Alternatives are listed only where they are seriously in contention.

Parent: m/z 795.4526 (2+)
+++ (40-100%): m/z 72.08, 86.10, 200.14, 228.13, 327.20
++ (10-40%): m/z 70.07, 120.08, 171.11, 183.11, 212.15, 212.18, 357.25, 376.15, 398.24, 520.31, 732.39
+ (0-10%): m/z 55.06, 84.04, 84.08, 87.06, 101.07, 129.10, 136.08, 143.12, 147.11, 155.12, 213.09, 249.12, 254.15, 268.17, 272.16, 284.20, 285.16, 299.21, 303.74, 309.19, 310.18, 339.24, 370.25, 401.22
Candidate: NLVAVTFIPDYPLK 99%
Modifications: none | Chemical formula: C77H120N16O20 | Precursor mass error: +2.6 ppm | Matched intensity: 87% | From protein: Homoserine kinase (thrB, A0ABM9MSB2) | Position in protein: 154-167 | Measured neutral mass: 1588.891 Da
Fragment annotation: 70.07 imm(P), 72.08 imm(V), 84.08 imm(K-NH3), 86.10 imm(L/I), 87.06 a1, 120.08 imm(F), 129.10 y1-H2O, 136.08 imm(Y), 143.12 int(VA-CO), 147.11 y1, 171.11 int(VA), 200.14 a2, 213.09 int(PD), 228.13 b2, 249.12 int(TF), 254.15 int(AVT-H2O), 272.16 int(AVT), 284.20 int(LVA), 299.21 a3, 309.19 b3-H2O, 310.18 b3-NH3, 327.20 b3, 339.24 y3-H2O, 357.25 y3, 370.25 a4, 376.15 int(PDY), 398.24 b4, 520.31 y4, 732.39 y6

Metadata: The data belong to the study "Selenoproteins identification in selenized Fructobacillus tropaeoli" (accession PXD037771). The sample is from Fructobacillus tropaeoli. Recorded for this sample: strain: CRL 2034; material: cell-free extract; medium: MRSf; time: 24 h growth; extract: size-exclusion chromatography selenium peak fraction, trypsin digest. The protease used was trypsin. MS/MS on Q Exactive HF, fragmentation by HCD.